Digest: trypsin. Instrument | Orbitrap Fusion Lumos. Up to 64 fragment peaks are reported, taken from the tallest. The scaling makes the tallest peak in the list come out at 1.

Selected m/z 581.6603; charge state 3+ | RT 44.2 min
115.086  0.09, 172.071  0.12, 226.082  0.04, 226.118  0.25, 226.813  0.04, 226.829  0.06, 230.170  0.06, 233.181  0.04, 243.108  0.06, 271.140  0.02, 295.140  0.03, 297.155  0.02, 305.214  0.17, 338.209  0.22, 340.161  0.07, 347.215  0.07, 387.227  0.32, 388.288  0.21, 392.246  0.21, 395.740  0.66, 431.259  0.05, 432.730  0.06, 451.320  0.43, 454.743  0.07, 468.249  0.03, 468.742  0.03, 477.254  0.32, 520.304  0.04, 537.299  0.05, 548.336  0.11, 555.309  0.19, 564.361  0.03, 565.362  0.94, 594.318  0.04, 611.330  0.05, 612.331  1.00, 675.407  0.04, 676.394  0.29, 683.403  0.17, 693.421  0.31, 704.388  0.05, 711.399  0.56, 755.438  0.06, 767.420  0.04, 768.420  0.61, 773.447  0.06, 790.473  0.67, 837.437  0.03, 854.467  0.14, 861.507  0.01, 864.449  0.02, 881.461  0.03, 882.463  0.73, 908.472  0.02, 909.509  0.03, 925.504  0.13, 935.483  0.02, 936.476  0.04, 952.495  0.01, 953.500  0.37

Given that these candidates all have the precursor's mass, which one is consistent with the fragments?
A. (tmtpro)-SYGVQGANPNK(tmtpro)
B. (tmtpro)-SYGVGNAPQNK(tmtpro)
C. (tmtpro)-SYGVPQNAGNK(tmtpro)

(tmtpro)-SYGVGNAPQNK(tmtpro), labeled B. The counts of b and y ions that match are 6 for A, 15 for B and 8 for C.

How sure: 99%
Peaks accounted for: 451.320 [y1]; 565.362 [y2]; 693.421 [y3]; 347.215 [y3²⁺]; 790.473 [y4]; 395.740 [y4²⁺]; 861.507 [y5]; 431.259 [y5²⁺]; 392.246 [b1]; 555.309 [b2]; 612.331 [b3]; 711.399 [b4]; 768.420 [b5]; 882.463 [b6]; 953.500 [b7]; 548.336 [y2-NH3]; 675.407 [y3-H2O]; 676.394 [y3-NH3]; 773.447 [y4-NH3]; 387.227 [y4-NH3²⁺]; 537.299 [b2-H2O]; 594.318 [b3-H2O]; 864.449 [b6-H2O]; 935.483 [b7-H2O]; 936.476 [b7-NH3]; 683.403 [a4]; 854.467 [a6]; 925.504 [a7]; 172.071 [internal-GN]; 226.118 [internal-PQ]; 243.108 [internal-QN]; 271.140 [internal-VGN]; 297.155 [internal-APQ]; 340.161 [internal-PQN]; 305.214 [tag ion]